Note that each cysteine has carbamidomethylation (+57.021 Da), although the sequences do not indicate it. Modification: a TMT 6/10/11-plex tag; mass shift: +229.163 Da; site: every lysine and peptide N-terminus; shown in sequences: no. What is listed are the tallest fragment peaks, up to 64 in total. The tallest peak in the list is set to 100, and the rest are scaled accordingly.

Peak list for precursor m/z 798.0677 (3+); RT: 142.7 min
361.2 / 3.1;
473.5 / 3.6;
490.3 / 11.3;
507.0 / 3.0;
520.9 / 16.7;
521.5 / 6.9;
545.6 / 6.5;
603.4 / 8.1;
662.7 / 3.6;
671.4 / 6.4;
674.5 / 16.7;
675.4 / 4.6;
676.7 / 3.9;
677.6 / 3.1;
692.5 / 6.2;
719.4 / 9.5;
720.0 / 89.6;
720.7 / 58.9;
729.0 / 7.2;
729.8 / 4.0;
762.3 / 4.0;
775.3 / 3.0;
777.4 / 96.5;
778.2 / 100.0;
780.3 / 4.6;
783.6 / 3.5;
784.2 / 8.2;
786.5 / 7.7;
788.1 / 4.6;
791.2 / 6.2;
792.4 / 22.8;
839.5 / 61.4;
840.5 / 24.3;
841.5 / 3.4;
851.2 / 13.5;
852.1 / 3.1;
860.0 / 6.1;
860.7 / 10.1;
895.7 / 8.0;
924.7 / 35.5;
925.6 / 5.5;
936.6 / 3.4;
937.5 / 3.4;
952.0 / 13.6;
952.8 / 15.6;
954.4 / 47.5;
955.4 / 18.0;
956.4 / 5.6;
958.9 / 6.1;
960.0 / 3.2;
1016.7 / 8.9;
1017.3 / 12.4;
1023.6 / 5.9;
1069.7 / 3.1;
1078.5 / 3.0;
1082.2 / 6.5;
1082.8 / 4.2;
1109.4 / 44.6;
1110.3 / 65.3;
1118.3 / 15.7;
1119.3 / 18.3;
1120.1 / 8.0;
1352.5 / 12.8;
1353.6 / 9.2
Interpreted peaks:
y6 692.5
y7 839.5
y8 954.4
y14^2 860.0
y16^2 952.0
y17^2 1016.7
b1 361.2
b2 490.3
b3 603.4
b4 674.5
b7^2 520.9
b10^2 720.0
b11^2 777.4
b13^2 924.7
b17^2 1109.4
b7-NH3 1023.6
b12^2 or y14-H2O^2 851.2
parent-H2O^3 792.4
y7 isotope 840.5
y8 isotope 955.4
Leading candidate: MELAPLRPWDDFFPGTDR (confidence 99%)
Modifications: only the fixed ones | Explained intensity: 53% | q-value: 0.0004 | From protein: PRA1 family protein (ARL6IP5, A0A671UBX2) | Taxon: Sparus aurata | Residues whose order the peaks leave open: P5-R7, P8-D10, P14-D17

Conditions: The sample comes from Sparus aurata. FACS-isolated cells or sperm lysed in SDS; FASP tryptic digestion; TMT 6-plex (whole cell) or 10-plex (nuclear) labelling; SCX or high-pH RP fractionation; nanoLC-MS/MS on LTQ-Orbitrap XL (CID/HCD) or Orbitrap Fusion Lumos (SPS-MS3). Cleavage enzyme: trypsin. Fragmentation by CID. Fragments were measured at unit resolution, so match them within 0.5 m/z.